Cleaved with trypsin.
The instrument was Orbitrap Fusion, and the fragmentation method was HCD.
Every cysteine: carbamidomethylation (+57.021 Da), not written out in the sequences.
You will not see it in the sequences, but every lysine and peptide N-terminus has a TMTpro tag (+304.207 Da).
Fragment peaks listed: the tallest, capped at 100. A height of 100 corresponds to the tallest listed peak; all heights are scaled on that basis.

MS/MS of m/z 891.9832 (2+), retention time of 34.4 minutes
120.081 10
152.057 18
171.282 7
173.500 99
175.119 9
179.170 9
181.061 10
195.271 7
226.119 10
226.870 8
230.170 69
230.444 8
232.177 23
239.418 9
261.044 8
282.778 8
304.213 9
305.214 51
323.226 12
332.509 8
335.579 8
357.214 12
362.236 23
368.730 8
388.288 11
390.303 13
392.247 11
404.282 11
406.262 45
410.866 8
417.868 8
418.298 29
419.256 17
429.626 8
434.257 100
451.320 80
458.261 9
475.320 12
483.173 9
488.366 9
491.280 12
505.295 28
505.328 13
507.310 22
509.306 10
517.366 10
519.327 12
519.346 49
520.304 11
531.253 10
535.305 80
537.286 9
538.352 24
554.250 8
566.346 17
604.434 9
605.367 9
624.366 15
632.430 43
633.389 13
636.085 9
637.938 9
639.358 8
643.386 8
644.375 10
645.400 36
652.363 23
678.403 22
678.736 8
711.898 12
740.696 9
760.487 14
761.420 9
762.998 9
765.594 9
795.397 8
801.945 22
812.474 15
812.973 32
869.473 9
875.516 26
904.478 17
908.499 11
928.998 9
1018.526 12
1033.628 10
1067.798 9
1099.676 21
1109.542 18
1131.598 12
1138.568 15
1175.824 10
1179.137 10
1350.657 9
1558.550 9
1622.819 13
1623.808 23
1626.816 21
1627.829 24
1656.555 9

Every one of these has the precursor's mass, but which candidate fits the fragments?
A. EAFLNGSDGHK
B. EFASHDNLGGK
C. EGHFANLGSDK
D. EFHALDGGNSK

Result: A, EAFLNGSDGHK. How many b and y ions does each candidate match? 9 for A, 4 for B, 5 for C and 4 for D.

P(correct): 0.99
Interpreted peaks: b1 = 434.257, y1 = 451.320, tag ion = 305.214, a1 = 406.262, y3 = 645.400, b2 = 505.295, b3 = 652.363, y6 = 904.478, b8 = 1138.568, a3 = 624.366, y7 = 1018.526, y8 = 1131.598, imm F = 120.081